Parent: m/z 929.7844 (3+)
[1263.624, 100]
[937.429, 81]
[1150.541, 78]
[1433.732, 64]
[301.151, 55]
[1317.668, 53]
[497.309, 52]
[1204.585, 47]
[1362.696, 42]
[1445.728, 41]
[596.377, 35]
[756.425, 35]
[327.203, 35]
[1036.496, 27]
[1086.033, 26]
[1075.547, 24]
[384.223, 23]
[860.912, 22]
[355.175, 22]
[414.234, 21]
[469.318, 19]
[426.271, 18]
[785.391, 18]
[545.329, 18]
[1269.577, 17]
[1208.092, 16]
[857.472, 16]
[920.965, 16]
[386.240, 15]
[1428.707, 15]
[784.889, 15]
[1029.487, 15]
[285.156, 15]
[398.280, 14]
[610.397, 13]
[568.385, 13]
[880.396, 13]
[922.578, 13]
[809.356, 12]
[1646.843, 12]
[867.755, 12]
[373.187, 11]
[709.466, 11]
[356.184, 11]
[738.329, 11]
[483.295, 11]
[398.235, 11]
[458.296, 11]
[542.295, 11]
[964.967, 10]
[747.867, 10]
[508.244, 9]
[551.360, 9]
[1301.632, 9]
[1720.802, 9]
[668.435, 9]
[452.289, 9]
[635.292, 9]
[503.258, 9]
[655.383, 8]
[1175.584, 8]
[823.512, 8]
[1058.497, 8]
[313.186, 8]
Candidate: VSWLMLEAHPEPKPDLYYDAQER
Conf.: good
Monoisotopic mass: 2786.3374 Da
Backbone bonds with an ion: 9 of 22
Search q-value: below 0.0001
Protein match: FHA domain protein (MXAN_1361, Q1DCK5)
Protein positions: 439-461
Species: Myxococcus xanthus
Annotation:
[1263.624, 100] <none>
[937.429, 81] <none>
[1150.541, 78] <none>
[1433.732, 64] <none>
[301.151, 55] <none>
[1317.668, 53] <none>
[497.309, 52] <none>
[1204.585, 47] <none>
[1362.696, 42] <none>
[1445.728, 41] <none>
[596.377, 35] <none>
[756.425, 35] <none>
[327.203, 35] <none>
[1036.496, 27] <none>
[1086.033, 26] <y18++>
[1075.547, 24] <none>
[384.223, 23] <none>
[860.912, 22] <y14++>
[355.175, 22] <b3-H2O>
[414.234, 21] <none>
[469.318, 19] <none>
[426.271, 18] <none>
[785.391, 18] <none>
[545.329, 18] <none>
[1269.577, 17] <y10>
[1208.092, 16] <y20++>
[857.472, 16] <none>
[920.965, 16] <none>
[386.240, 15] <none>
[1428.707, 15] <none>
[784.889, 15] <none>
[1029.487, 15] <y17++>
[285.156, 15] <none>
[398.280, 14] <none>
[610.397, 13] <none>
[568.385, 13] <none>
[880.396, 13] <none>
[922.578, 13] <none>
[809.356, 12] <none>
[1646.843, 12] <none>
[867.755, 12] <y21+++>
[373.187, 11] <b3>
[709.466, 11] <none>
[356.184, 11] <none>
[738.329, 11] <none>
[483.295, 11] <none>
[398.235, 11] <none>
[458.296, 11] <none>
[542.295, 11] <none>
[964.967, 10] <y16++>
[747.867, 10] <y12++>
[508.244, 9] <none>
[551.360, 9] <none>
[1301.632, 9] <none>
[1720.802, 9] <y14>
[668.435, 9] <none>
[452.289, 9] <none>
[635.292, 9] <y10++>
[503.258, 9] <y4>
[655.383, 8] <none>
[1175.584, 8] <none>
[823.512, 8] <none>
[1058.497, 8] <none>
[313.186, 8] <none>
Probable co-eluting peptide: LVGGVAVINVGAATETEMK/2 at m/z 930.00, with b4 327.20, b5 426.27, b6 497.31, y4 508.24, b7 596.38, b8 709.47, b10 922.58, y9 937.43, y10 1036.50, y11 1150.54, y12 1263.62, y13 1362.70, y14 1433.73, y17 1646.84

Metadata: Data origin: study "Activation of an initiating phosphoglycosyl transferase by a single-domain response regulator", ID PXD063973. The origin of the sample is Myxococcus xanthus DK 1622. Conditions of this sample: strain: DK1622 background; material: cells. Cleavage enzyme: trypsin. These are HCD spectra acquired on Orbitrap Exploris 480.